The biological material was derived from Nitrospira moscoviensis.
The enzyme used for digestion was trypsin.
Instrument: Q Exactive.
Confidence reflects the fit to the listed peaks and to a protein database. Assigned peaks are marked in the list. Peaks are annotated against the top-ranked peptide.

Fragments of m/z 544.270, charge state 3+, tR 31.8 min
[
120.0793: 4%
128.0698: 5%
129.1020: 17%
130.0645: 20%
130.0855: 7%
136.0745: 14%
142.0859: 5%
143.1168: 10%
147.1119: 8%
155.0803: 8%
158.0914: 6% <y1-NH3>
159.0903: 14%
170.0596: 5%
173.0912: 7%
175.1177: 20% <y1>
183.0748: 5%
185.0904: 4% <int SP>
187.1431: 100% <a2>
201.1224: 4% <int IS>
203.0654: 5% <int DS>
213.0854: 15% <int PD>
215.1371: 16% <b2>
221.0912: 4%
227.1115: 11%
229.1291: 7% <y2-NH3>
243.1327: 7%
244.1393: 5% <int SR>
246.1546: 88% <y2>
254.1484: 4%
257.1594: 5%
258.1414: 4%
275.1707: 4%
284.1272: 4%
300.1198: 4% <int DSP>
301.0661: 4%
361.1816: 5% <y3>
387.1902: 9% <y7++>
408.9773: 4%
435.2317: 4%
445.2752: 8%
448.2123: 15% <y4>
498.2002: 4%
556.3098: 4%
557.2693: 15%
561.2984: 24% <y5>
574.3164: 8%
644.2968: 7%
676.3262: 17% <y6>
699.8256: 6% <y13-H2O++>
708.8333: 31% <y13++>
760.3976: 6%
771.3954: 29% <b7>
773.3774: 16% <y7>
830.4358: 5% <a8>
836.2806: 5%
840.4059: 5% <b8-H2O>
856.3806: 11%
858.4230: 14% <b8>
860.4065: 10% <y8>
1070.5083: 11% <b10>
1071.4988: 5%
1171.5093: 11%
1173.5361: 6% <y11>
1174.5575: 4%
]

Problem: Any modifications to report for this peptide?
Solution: No, none to report.

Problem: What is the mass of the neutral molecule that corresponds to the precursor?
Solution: (m/z − 1.00728) × 3 = 1629.788 Da.

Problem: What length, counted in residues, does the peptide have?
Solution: Length: 15 residues.

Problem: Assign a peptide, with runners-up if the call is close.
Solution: TISRPTDSPDISDAR
Assignment confidence: confident
Alternatives: none

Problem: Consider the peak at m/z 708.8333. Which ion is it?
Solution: The identity of the m/z 708.8333 peak is y13++: the last 13 residues (SRPTDSPDISDAR), charge 2+.

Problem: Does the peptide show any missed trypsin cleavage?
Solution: Zero missed sites.